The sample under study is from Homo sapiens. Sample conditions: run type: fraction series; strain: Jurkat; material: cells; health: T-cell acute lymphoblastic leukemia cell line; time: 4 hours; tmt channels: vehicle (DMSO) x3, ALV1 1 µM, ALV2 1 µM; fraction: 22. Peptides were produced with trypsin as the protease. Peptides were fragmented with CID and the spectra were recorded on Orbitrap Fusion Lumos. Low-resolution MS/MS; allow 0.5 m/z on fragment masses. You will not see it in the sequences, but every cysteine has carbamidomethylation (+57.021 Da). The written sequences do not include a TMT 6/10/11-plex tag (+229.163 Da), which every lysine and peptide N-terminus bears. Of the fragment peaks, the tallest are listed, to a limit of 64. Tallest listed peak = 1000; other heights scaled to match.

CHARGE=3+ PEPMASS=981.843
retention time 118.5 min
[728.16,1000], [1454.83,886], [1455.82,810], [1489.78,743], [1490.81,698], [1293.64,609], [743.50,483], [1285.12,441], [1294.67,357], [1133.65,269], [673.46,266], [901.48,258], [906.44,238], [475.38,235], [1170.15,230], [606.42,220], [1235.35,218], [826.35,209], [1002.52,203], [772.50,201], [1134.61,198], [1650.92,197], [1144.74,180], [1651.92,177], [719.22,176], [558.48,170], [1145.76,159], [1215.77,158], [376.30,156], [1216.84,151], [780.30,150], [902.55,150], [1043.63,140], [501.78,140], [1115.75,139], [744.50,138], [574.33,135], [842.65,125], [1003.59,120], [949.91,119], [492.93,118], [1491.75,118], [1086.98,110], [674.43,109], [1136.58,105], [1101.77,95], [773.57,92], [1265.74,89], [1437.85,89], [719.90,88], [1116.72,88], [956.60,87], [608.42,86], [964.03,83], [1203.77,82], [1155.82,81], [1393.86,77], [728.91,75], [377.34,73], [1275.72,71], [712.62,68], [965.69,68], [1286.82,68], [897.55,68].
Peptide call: SQEVVETMCPVPAAATSNVHMVK
Chance of being right: 0.99
Close rivals: n/a
Formula: C120[13C]8H213N31[15N]2O39S3; Monoisotopic mass: 2942.5070 Da; Matched intensity: 80%; Precursor neutral mass: 2942.507 Da; Residues the ladder does not order: S1-E3, P10-V11, P12-A13
Peak labels:
376.30	y1
475.38	y2
574.33	b3
606.42	y3
608.42	y9^2
673.46	b4
674.43	b4 M+1
728.16	y12^2
743.50	y4
772.50	b5
773.57	b5 M+1
826.35	y14^2
842.65	y5
901.48	b6
902.55	b6 M+1
906.44	y15^2
956.60	y6
1002.52	b7
1003.59	b7 M+1
1043.63	y7
1086.98	y18^2
1133.65	b8
1134.61	b8 M+1
1144.74	y8
1145.76	y8 M+1
1215.77	y9
1216.84	y9 M+1
1235.35	b21^2
1285.12	b22^2
1286.82	y10
1293.64	b9
1294.67	b9 M+1
1437.85	y12-NH3
1454.83	y12
1455.82	y12 M+1
1489.78	b11
1490.81	b11 M+1
1650.92	y14
1651.92	y14 M+1